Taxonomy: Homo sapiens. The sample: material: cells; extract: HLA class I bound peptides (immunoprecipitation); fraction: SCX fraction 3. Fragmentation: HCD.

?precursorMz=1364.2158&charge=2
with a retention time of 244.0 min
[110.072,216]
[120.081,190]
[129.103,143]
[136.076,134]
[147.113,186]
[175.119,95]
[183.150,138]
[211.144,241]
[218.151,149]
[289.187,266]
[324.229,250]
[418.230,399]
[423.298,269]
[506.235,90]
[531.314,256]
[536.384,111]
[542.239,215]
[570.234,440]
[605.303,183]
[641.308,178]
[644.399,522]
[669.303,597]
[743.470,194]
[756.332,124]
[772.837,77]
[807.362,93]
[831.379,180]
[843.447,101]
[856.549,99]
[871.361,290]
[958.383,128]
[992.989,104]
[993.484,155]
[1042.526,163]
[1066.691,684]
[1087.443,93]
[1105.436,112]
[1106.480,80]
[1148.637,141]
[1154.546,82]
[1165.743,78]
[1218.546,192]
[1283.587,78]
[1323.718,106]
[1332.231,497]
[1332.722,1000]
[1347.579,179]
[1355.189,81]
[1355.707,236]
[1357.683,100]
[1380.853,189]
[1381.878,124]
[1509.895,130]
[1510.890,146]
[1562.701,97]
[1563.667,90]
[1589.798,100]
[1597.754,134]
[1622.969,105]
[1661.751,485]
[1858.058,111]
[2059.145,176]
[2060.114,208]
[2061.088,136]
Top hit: AVM[Oxidation]DHVSDSFLETNVPLLVLIEAAK (confidence 99%)
Modified residues: oxidation on M3
Chemical formula: C122H199N29O39S
Mass error: -1.1 ppm
Matched intensity: 75%
Bond coverage: 18 of 24
Protein's organism: Homo sapiens
Order not shown by the fragments: A1-H5, T13-N14, P16-L17
Assignments:
110.072	immonium H
120.081	immonium F
129.103	y1-H2O+
147.113	y1+
183.150	int. PL-CO
211.144	int. PL
218.151	y2+
289.187	y3+
324.229	int. PLL
418.230	y4+
423.298	int. VPLL
506.235	b5-CH4SO+
531.314	y5+
536.384	int. PLLVL
542.239	a5+
570.234	b5+
605.303	b6-CH4SO+
641.308	a6+
644.399	y6+
669.303	b6+
743.470	y7+
756.332	b7+
772.837	b14-H2O++
807.362	b8-CH4SO+
831.379	b15++
856.549	y8+
871.361	b8+
958.383	b9+
992.989	b18++
993.484	b18++ isotope
1042.526	b19++
1066.691	y10+
1087.443	b10-H2O+
1154.546	b11-CH4SO+
1165.743	y11+
1218.546	b11+
1283.587	b12-CH4SO+
1347.579	b12+
1355.707	precursor-NH3++
1380.853	y13+
1509.895	y14+
1510.890	y14+ isotope
1562.701	b14+
1597.754	b15-CH4SO+
1622.969	y15+
1661.751	b15+
2059.145	y19+